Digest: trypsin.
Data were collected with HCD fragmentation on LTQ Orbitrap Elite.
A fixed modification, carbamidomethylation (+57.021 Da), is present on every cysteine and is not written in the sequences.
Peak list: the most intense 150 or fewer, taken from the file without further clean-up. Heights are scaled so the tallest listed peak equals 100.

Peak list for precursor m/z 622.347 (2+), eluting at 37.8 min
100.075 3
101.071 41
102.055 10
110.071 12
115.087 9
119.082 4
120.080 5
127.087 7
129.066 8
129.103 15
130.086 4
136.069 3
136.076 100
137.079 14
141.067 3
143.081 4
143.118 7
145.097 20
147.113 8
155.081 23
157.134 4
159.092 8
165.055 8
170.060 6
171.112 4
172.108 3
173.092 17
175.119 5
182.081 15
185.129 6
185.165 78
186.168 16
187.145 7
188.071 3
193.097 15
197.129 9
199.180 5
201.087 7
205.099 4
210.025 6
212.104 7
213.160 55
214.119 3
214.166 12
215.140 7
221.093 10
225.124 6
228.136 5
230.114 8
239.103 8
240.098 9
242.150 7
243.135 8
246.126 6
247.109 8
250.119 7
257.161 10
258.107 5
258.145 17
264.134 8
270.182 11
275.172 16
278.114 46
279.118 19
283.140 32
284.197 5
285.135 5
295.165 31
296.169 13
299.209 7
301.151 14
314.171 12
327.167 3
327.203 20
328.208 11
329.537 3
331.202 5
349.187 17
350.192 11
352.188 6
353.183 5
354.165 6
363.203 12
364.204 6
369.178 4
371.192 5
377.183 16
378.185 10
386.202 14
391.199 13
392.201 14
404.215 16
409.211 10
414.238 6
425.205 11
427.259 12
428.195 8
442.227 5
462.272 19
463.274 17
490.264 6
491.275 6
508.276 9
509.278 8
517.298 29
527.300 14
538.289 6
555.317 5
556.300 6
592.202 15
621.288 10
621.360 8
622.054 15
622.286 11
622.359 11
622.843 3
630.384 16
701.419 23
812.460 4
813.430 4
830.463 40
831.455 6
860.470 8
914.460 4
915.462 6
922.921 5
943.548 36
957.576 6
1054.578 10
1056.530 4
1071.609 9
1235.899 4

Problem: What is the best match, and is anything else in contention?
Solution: ATQLEAILEQK - 99%

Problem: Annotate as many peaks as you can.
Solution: 101.071 [Q immonium]; 102.055 [E immonium]; 129.103 [y1-H2O+]; 130.086 [y1-NH3+]; 145.097 [a2+]; 147.113 [y1+]; 155.081 [b2-H2O+]; 173.092 [b2+]; 257.161 [y2-H2O+]; 258.145 [y2-NH3+]; 275.172 [y2+]; 283.140 [b3-H2O+]; 301.151 [b3+]; 314.171 [int(LEA)]; 353.183 [int(QLE-H2O)]; 371.192 [int(QLE)]; 386.202 [y3-H2O+]; 404.215 [y3+]; 414.238 [b4+]; 427.259 [int(LEAI)]; 442.227 [int(QLEA)]; 517.298 [y4+]; 527.300 [y9-H2O++]; 630.384 [y5+]; 701.419 [y6+]; 812.460 [y7-H2O+]; 813.430 [y7-NH3+]; 830.463 [y7+]; 943.548 [y8+]; 1054.578 [y9-NH3+]; 1071.609 [y9+]

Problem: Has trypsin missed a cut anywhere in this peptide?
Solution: None.